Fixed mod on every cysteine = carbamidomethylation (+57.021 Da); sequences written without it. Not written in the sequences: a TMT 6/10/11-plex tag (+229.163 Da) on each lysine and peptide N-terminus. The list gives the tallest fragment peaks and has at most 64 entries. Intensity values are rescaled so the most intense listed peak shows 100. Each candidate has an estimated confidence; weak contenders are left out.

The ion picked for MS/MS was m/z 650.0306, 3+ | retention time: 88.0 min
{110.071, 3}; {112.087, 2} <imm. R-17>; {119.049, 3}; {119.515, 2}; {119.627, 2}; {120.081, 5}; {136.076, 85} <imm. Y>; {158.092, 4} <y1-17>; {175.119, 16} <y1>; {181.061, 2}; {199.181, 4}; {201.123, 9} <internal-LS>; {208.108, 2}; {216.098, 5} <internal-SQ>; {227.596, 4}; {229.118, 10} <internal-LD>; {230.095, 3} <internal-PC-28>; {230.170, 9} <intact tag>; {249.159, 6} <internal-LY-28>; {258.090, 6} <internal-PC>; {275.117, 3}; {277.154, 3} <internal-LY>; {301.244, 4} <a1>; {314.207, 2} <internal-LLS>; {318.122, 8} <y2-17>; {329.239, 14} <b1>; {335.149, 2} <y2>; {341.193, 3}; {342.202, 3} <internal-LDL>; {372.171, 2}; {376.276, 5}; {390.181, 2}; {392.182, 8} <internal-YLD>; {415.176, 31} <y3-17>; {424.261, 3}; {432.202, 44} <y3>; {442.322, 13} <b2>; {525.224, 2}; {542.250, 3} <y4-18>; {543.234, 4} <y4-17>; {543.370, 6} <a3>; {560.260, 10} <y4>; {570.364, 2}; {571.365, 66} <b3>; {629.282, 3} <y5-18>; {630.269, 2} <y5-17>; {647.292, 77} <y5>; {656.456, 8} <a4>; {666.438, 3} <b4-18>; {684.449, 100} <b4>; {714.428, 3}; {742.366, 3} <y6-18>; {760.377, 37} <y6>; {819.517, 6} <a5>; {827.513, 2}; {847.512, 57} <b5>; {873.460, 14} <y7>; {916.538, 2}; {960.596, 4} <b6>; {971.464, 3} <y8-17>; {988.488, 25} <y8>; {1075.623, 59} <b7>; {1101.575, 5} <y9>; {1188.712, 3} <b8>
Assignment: VLELYLDLLSQPCR
Probability: 99%
Mods: only the fixed ones
Elemental formula: C85[13C]4H147N20[15N]O25S
Theoretical neutral mass: 1947.0702 Da
Error: -0.1 ppm
From protein: Glutathione S-transferase theta-1 (Gstt1, Q64471)
Location: 2-15
Precursor neutral mass: 1947.070 Da

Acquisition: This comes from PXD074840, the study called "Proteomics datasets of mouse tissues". Sample origin: Mus musculus. Sample conditions: strain: C57BL/6N; sex: male and female mixed in TMT set. Proteolytic enzyme: trypsin. Setup: Orbitrap Exploris 240, HCD.